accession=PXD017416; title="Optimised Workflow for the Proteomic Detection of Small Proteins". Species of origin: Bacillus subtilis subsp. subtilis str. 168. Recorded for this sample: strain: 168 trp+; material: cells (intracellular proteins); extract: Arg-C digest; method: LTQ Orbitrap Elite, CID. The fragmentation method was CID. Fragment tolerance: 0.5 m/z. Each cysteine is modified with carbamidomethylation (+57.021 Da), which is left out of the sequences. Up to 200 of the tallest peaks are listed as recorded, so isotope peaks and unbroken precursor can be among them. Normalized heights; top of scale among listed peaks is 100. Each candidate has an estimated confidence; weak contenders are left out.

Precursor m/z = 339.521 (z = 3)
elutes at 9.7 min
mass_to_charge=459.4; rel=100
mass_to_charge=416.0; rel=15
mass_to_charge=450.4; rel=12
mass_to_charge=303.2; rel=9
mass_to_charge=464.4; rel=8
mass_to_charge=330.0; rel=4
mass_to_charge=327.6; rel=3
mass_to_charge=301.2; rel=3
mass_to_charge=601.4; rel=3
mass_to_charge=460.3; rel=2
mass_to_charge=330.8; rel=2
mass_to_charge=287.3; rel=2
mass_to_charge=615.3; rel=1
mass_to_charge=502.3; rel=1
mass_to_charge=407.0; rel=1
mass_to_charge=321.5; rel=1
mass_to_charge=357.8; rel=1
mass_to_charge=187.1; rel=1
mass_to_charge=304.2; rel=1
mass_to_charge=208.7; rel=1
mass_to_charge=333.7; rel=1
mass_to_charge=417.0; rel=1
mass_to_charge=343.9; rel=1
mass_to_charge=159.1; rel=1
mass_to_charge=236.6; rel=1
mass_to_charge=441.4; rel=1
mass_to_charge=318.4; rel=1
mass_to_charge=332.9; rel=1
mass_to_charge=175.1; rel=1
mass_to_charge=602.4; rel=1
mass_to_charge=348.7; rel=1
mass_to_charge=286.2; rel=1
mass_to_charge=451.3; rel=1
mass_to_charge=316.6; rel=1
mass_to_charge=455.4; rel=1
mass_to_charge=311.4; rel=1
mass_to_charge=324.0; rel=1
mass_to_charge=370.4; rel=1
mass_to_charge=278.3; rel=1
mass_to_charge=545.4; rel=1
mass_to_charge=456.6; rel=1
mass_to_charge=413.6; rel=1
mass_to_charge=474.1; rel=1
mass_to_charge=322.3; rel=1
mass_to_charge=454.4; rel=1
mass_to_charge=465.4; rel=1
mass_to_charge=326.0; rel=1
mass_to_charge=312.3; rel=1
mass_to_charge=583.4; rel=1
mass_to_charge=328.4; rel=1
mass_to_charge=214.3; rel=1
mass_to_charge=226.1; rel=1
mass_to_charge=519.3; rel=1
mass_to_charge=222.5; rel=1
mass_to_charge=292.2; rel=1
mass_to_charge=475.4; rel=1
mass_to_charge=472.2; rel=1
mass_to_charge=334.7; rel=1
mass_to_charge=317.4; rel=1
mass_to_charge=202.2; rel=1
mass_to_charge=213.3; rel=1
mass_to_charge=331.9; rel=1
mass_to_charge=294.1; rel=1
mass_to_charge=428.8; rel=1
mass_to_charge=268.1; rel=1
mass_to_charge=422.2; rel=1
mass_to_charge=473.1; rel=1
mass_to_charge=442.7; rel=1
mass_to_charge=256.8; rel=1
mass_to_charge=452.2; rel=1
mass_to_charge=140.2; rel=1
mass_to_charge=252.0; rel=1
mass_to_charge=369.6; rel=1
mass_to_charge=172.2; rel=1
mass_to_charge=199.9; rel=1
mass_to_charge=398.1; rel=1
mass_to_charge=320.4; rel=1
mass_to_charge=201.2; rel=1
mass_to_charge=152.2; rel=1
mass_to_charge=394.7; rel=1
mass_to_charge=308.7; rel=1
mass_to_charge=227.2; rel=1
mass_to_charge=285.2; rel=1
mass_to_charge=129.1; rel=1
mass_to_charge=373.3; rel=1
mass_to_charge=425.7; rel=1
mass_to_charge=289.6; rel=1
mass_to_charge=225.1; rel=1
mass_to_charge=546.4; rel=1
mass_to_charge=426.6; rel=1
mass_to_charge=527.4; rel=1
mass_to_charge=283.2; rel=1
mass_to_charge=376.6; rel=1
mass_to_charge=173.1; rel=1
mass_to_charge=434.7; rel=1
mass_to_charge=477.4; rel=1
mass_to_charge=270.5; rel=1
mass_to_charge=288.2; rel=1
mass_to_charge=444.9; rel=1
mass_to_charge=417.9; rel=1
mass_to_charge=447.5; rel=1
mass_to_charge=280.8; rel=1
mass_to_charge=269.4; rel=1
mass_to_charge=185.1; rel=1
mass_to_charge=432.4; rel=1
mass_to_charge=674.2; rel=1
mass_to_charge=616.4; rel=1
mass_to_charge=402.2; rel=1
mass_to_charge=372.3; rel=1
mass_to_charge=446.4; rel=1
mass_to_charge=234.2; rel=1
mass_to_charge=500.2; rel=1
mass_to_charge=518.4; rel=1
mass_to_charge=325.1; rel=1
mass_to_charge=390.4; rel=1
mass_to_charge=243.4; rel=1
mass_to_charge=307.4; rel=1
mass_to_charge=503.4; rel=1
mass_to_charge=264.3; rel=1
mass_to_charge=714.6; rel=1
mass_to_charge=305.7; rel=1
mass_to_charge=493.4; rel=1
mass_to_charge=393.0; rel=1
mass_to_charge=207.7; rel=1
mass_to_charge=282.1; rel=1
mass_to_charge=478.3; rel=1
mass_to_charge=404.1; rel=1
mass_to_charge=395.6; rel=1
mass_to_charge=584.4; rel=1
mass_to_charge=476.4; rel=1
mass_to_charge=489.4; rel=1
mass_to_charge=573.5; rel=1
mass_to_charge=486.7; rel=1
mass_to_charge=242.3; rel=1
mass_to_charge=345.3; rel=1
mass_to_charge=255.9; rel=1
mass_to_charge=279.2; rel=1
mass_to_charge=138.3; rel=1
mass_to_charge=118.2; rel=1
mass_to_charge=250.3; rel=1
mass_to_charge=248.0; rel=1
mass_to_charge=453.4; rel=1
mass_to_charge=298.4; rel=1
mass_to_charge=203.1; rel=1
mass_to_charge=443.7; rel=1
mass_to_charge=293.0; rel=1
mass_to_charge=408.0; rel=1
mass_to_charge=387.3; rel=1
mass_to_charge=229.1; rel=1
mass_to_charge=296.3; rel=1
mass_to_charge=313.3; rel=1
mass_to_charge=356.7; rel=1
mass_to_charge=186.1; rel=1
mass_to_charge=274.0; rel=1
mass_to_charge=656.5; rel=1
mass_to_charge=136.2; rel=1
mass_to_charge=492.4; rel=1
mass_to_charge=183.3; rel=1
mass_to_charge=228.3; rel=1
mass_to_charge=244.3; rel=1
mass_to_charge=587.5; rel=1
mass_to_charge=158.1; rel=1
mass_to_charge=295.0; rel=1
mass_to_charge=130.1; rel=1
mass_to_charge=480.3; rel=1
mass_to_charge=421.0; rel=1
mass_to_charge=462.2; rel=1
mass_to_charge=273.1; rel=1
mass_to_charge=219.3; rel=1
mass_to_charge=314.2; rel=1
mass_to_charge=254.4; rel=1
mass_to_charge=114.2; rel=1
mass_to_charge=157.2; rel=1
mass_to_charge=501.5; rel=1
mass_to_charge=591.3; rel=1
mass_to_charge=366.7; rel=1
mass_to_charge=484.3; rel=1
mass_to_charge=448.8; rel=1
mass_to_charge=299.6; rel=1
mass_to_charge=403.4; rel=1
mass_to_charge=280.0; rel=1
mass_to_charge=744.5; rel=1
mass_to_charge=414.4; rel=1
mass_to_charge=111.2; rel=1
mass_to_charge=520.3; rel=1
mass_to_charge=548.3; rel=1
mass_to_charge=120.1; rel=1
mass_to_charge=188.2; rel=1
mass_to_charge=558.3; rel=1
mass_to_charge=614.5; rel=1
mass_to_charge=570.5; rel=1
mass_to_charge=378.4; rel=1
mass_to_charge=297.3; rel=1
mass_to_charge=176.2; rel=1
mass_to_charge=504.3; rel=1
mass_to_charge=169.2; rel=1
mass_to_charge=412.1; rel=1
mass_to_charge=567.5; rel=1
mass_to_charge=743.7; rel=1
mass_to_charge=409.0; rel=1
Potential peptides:
1. VSREEIQR - 0.98
Modified residues: none; Molecular formula: C41H73N15O15; Protein match: Elongation factor Tu (tuf, P33166); Location: 284-291; Organism: Bacillus subtilis; Neutral mass: 1015.541 Da
Fragment ions:
  301.2 b5²⁺
  303.2 y2
  416.0 y6²⁺
  450.4 y7-H2O²⁺
  459.4 y7²⁺
  601.4 b5
  602.4 b5 iso1